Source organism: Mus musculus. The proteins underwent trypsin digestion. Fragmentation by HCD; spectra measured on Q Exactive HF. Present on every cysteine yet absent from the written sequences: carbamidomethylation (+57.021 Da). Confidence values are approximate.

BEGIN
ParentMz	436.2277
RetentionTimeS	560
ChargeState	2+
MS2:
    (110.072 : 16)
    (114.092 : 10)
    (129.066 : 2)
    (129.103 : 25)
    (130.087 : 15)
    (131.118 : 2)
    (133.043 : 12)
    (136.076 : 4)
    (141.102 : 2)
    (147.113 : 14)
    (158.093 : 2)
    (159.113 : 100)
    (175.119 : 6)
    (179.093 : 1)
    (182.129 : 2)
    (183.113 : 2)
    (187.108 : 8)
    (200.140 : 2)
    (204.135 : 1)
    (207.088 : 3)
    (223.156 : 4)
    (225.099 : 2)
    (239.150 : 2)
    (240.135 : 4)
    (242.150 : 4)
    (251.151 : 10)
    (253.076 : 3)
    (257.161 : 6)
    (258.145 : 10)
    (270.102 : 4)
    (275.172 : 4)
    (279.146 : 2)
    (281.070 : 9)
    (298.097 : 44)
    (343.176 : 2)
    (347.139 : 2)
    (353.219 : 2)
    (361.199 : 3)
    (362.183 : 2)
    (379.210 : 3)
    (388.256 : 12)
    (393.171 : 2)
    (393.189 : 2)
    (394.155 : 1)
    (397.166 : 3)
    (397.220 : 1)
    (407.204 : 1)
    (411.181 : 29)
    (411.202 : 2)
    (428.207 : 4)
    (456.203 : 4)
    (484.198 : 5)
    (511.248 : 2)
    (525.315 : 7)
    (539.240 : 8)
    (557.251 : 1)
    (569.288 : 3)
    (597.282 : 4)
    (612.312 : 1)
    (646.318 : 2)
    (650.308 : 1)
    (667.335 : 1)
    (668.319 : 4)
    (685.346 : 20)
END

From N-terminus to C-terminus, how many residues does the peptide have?
7 residues.

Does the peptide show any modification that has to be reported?
No, none.

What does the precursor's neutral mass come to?
It is 870.441 Da, since (m/z − 1.00728) × 2 gives that value.

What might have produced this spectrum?
#1 SVCHLQK: high

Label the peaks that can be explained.
* 159.113 = a2
* 298.097 = internal CH
* 411.181 = internal CHL
* 129.103 = y1-H2O
* 685.346 = y5
* 110.072 = Imm-H
* 130.087 = y1-NH3
* 147.113 = y1
* 133.043 = Imm-C(cam)
* 388.256 = y3
* 258.145 = y2-NH3
* 251.151 = internal HL
* 187.108 = b2
* 539.240 = internal CHLQ
* 525.315 = y4
* 257.161 = y2-H2O
* 484.198 = b4
* 275.172 = y2
* 668.319 = y5-NH3
* 242.150 = internal LQ
* 223.156 = internal HL-CO
* 597.282 = b5
* 270.102 = internal CH-CO
* 456.203 = a4
* 397.166 = internal VCH
* 569.288 = a5
* 379.210 = internal HLQ
* 343.176 = y5^2
* 347.139 = b3

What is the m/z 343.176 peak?
That peak, m/z 343.176, is y5^2: the last 5 residues (CHLQK), charge 2+.

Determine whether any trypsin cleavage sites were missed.
No.

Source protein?
Annexin A2 (Anxa2, P07356), residues 221 to 227.